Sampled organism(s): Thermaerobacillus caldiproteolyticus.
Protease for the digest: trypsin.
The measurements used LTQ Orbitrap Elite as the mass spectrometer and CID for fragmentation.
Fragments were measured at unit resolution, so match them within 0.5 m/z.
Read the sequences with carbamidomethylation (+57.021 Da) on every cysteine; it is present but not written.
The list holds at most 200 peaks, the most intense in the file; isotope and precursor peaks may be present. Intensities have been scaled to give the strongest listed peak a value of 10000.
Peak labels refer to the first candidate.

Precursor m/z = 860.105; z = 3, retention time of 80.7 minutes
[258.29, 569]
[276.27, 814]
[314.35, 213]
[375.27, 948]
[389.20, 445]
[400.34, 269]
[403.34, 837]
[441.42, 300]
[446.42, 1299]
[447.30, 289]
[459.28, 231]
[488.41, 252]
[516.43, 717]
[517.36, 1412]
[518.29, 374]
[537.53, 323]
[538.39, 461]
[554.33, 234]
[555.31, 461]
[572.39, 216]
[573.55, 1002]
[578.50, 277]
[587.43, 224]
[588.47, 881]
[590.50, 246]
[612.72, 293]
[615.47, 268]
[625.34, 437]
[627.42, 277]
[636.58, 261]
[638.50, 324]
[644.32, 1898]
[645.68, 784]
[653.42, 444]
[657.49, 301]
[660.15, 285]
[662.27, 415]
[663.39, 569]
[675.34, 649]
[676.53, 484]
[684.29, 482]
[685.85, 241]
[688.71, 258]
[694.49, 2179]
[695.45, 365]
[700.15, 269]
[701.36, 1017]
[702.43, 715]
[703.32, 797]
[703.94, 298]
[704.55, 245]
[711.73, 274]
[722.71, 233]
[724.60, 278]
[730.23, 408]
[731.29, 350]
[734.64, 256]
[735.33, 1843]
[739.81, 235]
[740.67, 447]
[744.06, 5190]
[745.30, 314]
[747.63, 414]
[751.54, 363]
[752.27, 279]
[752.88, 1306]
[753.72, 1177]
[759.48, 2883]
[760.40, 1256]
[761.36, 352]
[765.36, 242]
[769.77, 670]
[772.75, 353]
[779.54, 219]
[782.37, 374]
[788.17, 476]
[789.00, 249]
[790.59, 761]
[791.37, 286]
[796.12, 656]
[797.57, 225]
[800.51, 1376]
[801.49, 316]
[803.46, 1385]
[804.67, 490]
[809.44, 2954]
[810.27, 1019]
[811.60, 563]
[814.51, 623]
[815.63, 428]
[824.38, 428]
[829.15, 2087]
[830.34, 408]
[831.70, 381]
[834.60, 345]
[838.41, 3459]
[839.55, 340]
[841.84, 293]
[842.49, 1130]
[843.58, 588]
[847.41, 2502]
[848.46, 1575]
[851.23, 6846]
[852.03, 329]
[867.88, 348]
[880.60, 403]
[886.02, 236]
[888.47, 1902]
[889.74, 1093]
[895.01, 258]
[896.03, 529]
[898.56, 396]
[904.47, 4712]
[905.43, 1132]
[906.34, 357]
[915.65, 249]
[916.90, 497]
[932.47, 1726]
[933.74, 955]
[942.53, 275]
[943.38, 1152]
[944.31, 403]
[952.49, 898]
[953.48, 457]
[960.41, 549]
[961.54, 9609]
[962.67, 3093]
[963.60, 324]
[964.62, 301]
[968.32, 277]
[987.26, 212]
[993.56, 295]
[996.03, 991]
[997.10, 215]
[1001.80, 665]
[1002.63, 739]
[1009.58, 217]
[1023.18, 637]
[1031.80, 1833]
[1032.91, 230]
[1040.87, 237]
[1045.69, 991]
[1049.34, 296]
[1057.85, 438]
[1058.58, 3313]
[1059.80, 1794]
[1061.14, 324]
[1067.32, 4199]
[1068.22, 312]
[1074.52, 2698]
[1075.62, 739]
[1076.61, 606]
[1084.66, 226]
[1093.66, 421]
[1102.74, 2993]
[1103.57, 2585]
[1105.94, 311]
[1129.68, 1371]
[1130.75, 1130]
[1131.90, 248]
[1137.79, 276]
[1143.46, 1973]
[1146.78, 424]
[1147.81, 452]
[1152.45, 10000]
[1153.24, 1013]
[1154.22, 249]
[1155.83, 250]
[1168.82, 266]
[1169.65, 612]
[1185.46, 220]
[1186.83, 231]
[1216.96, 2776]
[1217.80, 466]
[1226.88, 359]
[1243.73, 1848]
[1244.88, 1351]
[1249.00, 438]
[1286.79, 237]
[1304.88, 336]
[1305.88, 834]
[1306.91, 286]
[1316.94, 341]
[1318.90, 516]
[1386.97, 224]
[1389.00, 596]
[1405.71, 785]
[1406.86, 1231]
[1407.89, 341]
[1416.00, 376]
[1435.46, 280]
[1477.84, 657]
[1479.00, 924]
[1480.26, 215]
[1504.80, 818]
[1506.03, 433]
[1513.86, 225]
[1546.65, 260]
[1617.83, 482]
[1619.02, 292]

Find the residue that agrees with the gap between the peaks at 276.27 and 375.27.
Taking the difference yields 99.00, in agreement with valine (V), residue mass 99.07.

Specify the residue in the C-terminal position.
K, that is, lysine.

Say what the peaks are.
276.27 (y2); 375.27 (y3); 446.42 (y4); 447.30 (y4 13C); 517.36 (y5); 518.29 (y5 13C); 554.33 (b6); 588.47 (y6); 625.34 (b7); 675.34 (y7); 694.49 (b14-H2O++); 744.06 (b15-H2O++); 752.88 (b15++); 800.51 (b16-H2O++); 809.44 (b16++); 829.15 (b17-H2O++); 838.41 (b17++); 847.41 (y9); 848.46 (y9 13C); 904.47 (y10); 905.43 (y10 13C); 943.38 (y11-H2O or b20-H2O++); 952.49 (b20++); 961.54 (y11); 962.67 (y11 13C); 996.03 (b21++); 1031.80 (b22++); 1067.32 (b23++); 1074.52 (y12); 1075.62 (y12 13C); 1102.74 (b24++); 1152.45 (b25++); 1216.96 (b26++); 1504.80 (b15); 1617.83 (b16); 1619.02 (b16 13C)

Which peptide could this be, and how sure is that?
1) AVAQALADAKDTYSVIGGGDSAAAVEK 0.99

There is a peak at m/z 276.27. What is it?
That peak, m/z 276.27, is y2: the last 2 residues (EK), charge 1+.

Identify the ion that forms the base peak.
The peak at m/z 1152.45 is b25++: the first 25 residues (AVAQALADAKDTYSVIGGGDSAAAV), charge 2+.

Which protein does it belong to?
Phosphoglycerate kinase (pgk, A0A7W0C0J8), residues 333 to 359.